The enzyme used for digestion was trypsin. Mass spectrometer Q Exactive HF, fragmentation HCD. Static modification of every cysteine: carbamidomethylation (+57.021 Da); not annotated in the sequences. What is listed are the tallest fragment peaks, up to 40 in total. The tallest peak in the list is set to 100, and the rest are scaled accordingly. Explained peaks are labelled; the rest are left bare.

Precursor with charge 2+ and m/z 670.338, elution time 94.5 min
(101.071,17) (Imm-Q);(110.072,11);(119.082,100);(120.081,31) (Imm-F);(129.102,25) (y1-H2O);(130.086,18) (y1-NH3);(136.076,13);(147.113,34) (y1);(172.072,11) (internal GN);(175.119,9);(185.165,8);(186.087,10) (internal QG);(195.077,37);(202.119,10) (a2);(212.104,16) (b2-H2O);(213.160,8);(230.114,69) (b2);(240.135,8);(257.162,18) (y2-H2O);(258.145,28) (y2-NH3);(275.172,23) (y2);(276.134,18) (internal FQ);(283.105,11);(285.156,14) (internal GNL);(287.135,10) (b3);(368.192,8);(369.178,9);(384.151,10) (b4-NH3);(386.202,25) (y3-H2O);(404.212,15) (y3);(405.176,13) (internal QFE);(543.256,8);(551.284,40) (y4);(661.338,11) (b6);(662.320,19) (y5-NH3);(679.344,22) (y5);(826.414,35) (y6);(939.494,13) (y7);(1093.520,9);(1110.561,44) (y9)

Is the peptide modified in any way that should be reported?
No.

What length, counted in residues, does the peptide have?
Its length is 11 residues.

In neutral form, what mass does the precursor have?
First m/z − 1.00728, then × 2: 1338.661 Da.

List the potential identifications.
TQGNLFQFEQK (confidence 99%)

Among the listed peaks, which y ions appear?
y1, y2, y3, y4, y5, y6, y7 and y9.

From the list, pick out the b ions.
b2, b3 and b6.

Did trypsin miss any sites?
Zero.

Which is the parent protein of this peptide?
Protein disulfide-isomerase (pdi-3, G5ED07, Caenorhabditis elegans), residues 240 to 250.